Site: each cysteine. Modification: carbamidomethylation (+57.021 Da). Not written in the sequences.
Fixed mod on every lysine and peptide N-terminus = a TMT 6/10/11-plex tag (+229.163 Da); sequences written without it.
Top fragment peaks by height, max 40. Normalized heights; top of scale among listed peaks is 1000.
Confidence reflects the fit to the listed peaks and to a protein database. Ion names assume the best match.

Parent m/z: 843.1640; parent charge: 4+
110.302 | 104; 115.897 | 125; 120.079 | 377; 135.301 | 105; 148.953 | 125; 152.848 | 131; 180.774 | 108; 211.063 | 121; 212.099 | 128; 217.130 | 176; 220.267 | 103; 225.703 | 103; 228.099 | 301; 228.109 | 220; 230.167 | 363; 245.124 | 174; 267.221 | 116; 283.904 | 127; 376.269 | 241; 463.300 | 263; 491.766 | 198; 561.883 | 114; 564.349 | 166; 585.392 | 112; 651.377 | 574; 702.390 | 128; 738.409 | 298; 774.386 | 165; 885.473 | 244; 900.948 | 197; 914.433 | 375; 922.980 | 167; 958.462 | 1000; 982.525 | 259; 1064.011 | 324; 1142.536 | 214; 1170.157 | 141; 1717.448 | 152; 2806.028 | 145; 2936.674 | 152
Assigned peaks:
376.269	y1 +K
463.300	y2 +S
564.349	y3 +T
651.377	y4 +S
738.409	y5 +S
885.473	y6 +F
982.525	y7 +P
491.766	y7++
914.433	b6
1142.536	b8 +ID
900.948	b11++ +KWD
958.462	b12++ +D
1064.011	b14++ +PN
212.099	internal PN
217.130	internal PF-CO
245.124	internal PF
774.386	internal DKWD
120.079	imm. F
230.167	tag ion
ID: GTYTFDIDKWDDPNFNPFSSTSK
Match confidence: 99%
Lower-ranked matches: none close
Elemental formula: C146[13C]12H228N31[15N]3O47; Monoisotopic mass: 3368.6810 Da; Intensity explained: 66%; Source protein: Transforming acidic coiled-coil-containing protein 2 (Tacc2, Q9JJG0); Protein's organism: Mus musculus; Residues whose order the peaks leave open: G1-D6, I7-D8, K9-D11, P13-N14, F15-N16

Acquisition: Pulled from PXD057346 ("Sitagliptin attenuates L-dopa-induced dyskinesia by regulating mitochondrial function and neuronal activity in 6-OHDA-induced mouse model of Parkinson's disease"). The sample was obtained from Mus musculus. Recorded for this sample: run type: fraction series; material: striatum; mixed conditions: vehicle + L-dopa and sitagliptin + L-dopa; fraction: fraction 09. Digest: trypsin. MS2 spectra: HCD, acquired on Orbitrap Exploris 240.